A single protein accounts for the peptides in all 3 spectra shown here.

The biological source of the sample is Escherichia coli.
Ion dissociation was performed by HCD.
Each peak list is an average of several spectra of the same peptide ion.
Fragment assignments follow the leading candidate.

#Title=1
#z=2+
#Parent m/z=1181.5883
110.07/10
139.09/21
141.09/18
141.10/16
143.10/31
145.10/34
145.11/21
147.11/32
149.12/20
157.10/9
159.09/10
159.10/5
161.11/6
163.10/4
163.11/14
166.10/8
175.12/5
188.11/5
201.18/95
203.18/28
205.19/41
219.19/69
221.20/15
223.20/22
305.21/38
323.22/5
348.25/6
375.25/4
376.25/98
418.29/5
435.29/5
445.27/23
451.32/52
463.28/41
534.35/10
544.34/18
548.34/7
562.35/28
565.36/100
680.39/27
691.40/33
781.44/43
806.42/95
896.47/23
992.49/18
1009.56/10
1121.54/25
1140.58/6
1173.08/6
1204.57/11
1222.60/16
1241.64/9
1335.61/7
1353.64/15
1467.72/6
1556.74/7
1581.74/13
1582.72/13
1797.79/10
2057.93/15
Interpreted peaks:
451.32  y1+
565.36  y2+
680.39  y3+
781.44  y4+
896.47  y5+
1009.56  y6+
1140.58  y7+
1241.64  y8+
1556.74  y10+
376.25  b1+
463.28  b2+
562.35  b3+
691.40  b4+
806.42  b5+
992.49  b6+
1121.54  b7+
1222.60  b8+
1353.64  b9+
1581.74  b11+
1797.79  b13+
548.34  y2-NH3+
445.27  b2-H2O+
544.34  b3-H2O+
1204.57  b8-H2O+
1335.61  b9-H2O+
348.25  a1+
435.29  a2+
534.35  a3+
1173.08  precursor-NH3++
159.09  imm W
305.21  cleaved tag
1582.72  b11+ isotope
Potential peptides:
- [+304.2054]-ASVEDWETMIDTN[+0.9840]NK[+304.2054] 0.99

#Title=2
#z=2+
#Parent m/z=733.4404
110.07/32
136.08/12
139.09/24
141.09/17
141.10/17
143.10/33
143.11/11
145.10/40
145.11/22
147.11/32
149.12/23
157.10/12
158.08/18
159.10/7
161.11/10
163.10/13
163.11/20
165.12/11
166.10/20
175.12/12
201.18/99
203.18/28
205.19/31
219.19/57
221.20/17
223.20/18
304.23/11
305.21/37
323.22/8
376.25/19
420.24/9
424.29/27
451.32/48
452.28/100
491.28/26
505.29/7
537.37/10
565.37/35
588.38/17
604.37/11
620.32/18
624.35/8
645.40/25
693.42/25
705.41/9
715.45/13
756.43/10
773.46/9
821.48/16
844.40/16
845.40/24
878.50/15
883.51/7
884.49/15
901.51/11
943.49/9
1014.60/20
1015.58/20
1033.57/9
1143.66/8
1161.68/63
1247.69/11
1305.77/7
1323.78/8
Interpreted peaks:
451.32  y1+
588.38  y2+
645.40  y3+
773.46  y4+
901.51  y5+
1014.60  y6+
452.28  b1+
565.37  b2+
693.42  b3+
821.48  b4+
878.50  b5+
756.43  y4-NH3+
884.49  y5-NH3+
424.29  a1+
537.37  a2+
110.07  imm H
305.21  cleaved tag
Potential peptides:
- [+304.2054]-FIQQGHK[+304.2054] 0.99

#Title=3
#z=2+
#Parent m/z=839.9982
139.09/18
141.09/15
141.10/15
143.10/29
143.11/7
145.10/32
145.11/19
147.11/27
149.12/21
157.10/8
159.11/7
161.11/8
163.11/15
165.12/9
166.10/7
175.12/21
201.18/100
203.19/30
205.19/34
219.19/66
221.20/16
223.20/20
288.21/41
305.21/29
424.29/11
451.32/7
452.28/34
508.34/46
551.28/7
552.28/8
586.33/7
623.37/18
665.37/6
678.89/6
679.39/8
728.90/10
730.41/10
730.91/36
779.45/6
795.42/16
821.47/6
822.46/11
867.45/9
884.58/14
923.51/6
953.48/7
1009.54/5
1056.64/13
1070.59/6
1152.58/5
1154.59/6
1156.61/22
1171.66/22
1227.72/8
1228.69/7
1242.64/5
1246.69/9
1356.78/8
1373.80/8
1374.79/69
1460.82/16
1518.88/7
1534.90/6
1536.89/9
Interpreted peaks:
451.32  y1+
508.34  y2+
623.37  y3+
795.42  y5+
1227.72  y6+
452.28  b1+
884.58  b2+
1056.64  b4+
1171.66  b5+
586.33  b5++
1228.69  b6+
424.29  a1+
305.21  cleaved tag
Potential peptides:
- [+304.2054]-FK[+304.2054]GDDGK[+304.2054] 0.99

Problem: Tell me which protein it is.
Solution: NADP-dependent 3-hydroxy acid dehydrogenase YdfG (ydfG, P39831).

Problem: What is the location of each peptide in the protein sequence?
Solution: FIQQGHK (20-26), ASVEDWETMIDTNNK (94-108), FKGDDGK (190-196).

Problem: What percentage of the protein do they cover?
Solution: Together they cover 29 out of 248 residues (12%).